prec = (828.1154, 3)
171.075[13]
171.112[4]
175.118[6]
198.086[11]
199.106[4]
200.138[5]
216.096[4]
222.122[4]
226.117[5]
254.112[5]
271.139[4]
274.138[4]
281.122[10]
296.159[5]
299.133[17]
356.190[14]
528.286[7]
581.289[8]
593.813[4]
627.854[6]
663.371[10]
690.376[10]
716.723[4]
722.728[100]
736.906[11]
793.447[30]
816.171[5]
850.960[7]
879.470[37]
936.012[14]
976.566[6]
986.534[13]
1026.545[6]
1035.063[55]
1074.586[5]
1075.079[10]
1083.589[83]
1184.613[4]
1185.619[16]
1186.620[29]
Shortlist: {"GASTPPTLGDLFAGGFPVLRPAGQR": "99%"}
Modified residues: none; Chemical formula: C112H176N32O32; Theoretical neutral mass: 2481.3128 Da; Matched intensity: 61%; Cleavages seen: 14 of 24; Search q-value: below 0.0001; Source protein: WAS/WASL interacting protein family member 3 (WIPF3, A0A1D5RB54); Protein positions: 91-115
Annotation: int LG 171.112 | y1 175.118 | b3-H2O 198.086 | int TP 199.106 | b3 216.096 | int PAG 226.117 | int TPP 296.159 | b4-H2O 299.133 | y5 528.286 | int PPTLGD 581.289 | y12++ 627.854 | y13++ 663.371 | y14++ 736.906 | y15++ 793.447 | y16++ 850.960 | y17++ 879.470 | y18++ 936.012 | y9-NH3 976.566 | y19++ 986.534 | b21++ 1026.545 | y20++ 1035.063 | y21-H2O++ 1074.586 | y21-NH3++ 1075.079 | y21++ 1083.589

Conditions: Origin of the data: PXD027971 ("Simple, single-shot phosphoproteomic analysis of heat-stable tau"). Species in the dataset: Macaca mulatta and Rattus norvegicus. Sample conditions: material: dorsolateral prefrontal cortex; time: 28.6 years of age; age group: aged; extract: heat-stable fraction, total lysate (unenriched). The protein sample was treated with trypsin for digestion. Measurements were performed with Q Exactive as the instrument.